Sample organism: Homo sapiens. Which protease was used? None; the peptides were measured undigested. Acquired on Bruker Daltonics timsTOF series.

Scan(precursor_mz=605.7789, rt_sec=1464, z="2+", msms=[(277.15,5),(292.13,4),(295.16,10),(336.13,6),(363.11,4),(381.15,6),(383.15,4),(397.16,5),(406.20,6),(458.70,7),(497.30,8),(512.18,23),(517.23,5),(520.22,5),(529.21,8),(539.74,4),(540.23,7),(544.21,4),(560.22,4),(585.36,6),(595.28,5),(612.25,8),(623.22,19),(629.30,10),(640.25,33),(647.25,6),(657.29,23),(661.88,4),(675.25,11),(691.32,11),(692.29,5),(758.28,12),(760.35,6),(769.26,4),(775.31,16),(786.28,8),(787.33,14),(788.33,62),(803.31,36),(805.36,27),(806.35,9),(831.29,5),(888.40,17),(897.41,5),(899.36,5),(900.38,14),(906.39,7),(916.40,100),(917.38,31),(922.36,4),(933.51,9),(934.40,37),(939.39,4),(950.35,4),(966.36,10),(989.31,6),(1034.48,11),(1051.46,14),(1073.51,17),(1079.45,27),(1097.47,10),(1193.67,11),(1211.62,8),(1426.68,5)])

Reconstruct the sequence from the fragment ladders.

Since the precursor at m/z 605.7789 has charge 2+, its neutral mass is 1209.543 Da.

The y ladder begins at 19.018 (water plus a proton) and is read from the C-terminus:
y2 295.16: +276.14 = possibly L/I + Y
y? 691.32: +396.16 = an unread stretch
y? 806.35: +115.03 = D
y? 934.40: +128.05 = Q
y? 1097.47: +163.07 = Y
From the final y ion to the whole peptide (MH+): 113.08 = L/I

b series, reading in from the N-terminus, initial value a proton (1.007):
b2 277.15: +276.14 = possibly L/I + Y
b4 520.22: +243.07 = possibly D + Q, or E + N
b5 657.29: +137.07 = H
b6 788.33: +131.04 = M
b7 916.40: +128.07 = Q
b8 1079.45: +163.05 = Y
Taking water and the last b ion from MH+ leaves 113.09 = L/I

The peptide assignment is LYQDHMQYI, for which the calculated mass is 1209.549 Da. The steps do not tell L from I, so the letters chosen there are not shown by the ladders.

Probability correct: 99%
Marked peaks: 295.16 is y2 +YI; 691.32 is y5 +HMQ; 806.35 is y6 +D; 934.40 is y7 +Q; 1097.47 is y8 +Y; 277.15 is b2 +LY; 520.22 is b4 +QD; 657.29 is b5 +H; 788.33 is b6 +M; 916.40 is b7 +Q; 458.70 is b7^2+; 1079.45 is b8 +Y; 540.23 is b8^2+; 406.20 is y3-17; 917.38 is y7-17; 640.25 is b5-17; 899.36 is b7-17; 629.30 is a5; 760.35 is a6; 888.40 is a7; 1051.46 is a8; 292.13 is internal-YQ; 381.15 is internal-QDH; 397.16 is internal-HMQ; 512.18 is internal-QDHM; 544.21 is internal-YQDH; 560.22 is internal-HMQY